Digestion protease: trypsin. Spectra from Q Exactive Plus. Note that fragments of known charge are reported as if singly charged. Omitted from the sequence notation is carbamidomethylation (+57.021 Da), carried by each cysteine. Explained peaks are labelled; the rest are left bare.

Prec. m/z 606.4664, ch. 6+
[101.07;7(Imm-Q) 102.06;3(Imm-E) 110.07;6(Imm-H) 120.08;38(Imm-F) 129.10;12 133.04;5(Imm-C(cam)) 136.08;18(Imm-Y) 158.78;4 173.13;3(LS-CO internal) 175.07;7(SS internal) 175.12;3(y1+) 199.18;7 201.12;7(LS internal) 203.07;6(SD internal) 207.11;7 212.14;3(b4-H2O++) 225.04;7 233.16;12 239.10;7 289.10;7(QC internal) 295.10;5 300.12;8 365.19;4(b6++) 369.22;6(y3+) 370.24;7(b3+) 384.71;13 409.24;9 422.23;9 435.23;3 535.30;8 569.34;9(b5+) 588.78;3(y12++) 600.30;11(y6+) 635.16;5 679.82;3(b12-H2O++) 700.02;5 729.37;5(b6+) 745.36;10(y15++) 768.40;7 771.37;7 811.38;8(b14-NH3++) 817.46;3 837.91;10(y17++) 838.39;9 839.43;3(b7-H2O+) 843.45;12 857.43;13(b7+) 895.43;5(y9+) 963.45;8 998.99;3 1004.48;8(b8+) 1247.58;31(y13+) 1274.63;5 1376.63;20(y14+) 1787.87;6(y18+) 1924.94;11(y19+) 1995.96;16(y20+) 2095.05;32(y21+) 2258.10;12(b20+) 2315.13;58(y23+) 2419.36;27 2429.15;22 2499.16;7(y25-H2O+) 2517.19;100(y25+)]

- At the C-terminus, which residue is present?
  R = arginine.

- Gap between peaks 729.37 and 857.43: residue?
  Peak-to-peak difference 128.06; matches glutamine (Q), residue mass 128.06.

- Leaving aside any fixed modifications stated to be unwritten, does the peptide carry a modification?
  Nope.

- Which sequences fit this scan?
  KLQAQCQFLSDGYVAHLGQLEAGSHSHASSGPPR
Match confidence: 99%

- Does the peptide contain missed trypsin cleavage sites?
  Number missed: 1, directly after K1.